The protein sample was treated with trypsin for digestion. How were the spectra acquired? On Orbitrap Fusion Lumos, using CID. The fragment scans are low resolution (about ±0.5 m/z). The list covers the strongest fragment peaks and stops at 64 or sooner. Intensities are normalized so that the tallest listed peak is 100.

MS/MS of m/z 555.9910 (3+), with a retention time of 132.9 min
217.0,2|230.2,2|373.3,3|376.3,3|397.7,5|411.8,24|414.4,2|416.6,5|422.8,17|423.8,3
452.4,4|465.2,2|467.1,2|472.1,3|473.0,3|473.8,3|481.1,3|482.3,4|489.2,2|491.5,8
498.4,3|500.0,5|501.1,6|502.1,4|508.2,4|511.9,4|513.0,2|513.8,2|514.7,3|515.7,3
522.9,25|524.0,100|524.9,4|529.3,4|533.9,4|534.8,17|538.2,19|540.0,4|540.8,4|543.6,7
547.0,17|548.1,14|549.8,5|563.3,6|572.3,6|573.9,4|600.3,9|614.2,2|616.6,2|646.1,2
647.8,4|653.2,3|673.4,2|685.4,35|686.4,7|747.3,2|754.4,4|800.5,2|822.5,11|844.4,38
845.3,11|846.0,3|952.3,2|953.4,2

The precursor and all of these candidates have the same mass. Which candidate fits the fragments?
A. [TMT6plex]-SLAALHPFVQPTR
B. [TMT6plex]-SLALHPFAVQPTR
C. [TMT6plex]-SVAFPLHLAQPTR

A fits best. Per candidate, the matched b and y ions number 14 for A, 8 for B and 11 for C.

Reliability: 99%
What each peak is: y3+ 373.3; b6++ 411.8; y7++ 422.8; y8++ 491.5; b8++ 533.9; b4+ 572.3; y5+ 600.3; b5+ 685.4; b5+ isotope 686.4; y6+ 747.3; b6+ 822.5; y7+ 844.4; y7+ isotope 845.3